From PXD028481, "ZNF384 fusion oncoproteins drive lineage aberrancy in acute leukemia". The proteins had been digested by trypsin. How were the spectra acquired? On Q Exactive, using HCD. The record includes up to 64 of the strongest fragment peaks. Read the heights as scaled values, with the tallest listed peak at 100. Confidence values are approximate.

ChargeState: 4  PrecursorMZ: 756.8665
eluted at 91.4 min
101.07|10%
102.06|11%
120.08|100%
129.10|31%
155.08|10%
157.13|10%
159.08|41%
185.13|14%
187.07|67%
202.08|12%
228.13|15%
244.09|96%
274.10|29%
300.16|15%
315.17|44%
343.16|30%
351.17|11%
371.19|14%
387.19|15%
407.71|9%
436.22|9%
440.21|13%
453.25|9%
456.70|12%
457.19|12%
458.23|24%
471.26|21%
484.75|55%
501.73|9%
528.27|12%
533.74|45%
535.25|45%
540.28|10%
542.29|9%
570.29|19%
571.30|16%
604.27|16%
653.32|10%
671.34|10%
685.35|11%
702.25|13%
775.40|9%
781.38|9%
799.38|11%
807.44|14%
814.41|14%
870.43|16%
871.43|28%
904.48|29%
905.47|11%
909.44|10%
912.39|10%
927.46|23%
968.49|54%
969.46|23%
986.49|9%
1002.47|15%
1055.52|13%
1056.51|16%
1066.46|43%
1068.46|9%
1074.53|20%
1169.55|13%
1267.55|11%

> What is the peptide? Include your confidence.
DAGVGGLTQAGFLSGELALNSPGPLS(ph)PSGM(ox)K
Chance of being right: 0.99
Other possibilities: none

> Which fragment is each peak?
101.07 is immonium Q, 102.06 is immonium E, 120.08 is immonium F, 129.10 is y1-H2O, 155.08 is internal PG, 157.13 is internal LA-CO, 159.08 is a2, 185.13 is internal LA, 187.07 is b2, 202.08 is internal NS, 228.13 is internal LN, 244.09 is b3, 274.10 is internal SGE, 300.16 is internal GEL, 315.17 is a4, 343.16 is b4, 351.17 is y3, 371.19 is internal GELA, 387.19 is internal LSGE, 407.71 is y8-H3PO4^2+, 436.22 is y9-H3PO4^2+, 456.70 is y8^2+, 471.26 is y5-CH4SO, 484.75 is y10-H3PO4^2+, 501.73 is y10-CH4SO^2+, 533.74 is y10^2+, 535.25 is y5, 542.29 is a7, 570.29 is b7, 604.27 is y6-H3PO4, 653.32 is b8-H2O, 671.34 is b8, 702.25 is y6, 781.38 is b9-H2O, 814.41 is y8-H3PO4, 870.43 is b10, 871.43 is y9-H3PO4, 909.44 is b11-H2O, 912.39 is y8, 927.46 is b11, 968.49 is y10-H3PO4, 1002.47 is y10-CH4SO, 1055.52 is y11-H3PO4, 1056.51 is b12-H2O, 1066.46 is y10, 1074.53 is b12, 1169.55 is y12-H3PO4, 1267.55 is y12